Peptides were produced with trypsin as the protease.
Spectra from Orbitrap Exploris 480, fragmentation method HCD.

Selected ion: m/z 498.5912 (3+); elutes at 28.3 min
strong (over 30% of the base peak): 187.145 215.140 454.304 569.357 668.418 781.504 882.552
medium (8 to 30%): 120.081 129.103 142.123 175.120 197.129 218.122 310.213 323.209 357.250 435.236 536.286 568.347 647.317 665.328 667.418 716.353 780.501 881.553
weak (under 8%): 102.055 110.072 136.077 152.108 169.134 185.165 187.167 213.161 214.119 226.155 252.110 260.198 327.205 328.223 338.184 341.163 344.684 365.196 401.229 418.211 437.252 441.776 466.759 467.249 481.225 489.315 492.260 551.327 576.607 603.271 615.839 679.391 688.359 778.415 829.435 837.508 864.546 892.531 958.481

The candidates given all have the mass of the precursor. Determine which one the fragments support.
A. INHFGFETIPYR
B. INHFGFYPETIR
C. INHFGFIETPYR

C, i.e. INHFGFIETPYR. b and y ions matched to peaks: 7 for A, 4 for B and 11 for C.

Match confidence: very high, 99%
Ions assigned: {"102.06": "imm. E", "110.07": "imm. H", "120.08": "imm. F", "136.08": "imm. Y", "175.12": "y1", "218.12": "y3 2+", "338.18": "y2", "365.20": "b3", "418.21": "y3-NH3", "435.24": "y3", "536.29": "y4", "647.32": "y5-H2O", "665.33": "y5", "688.36": "a6", "716.35": "b6", "778.42": "y6", "829.44": "b7", "958.48": "b8"}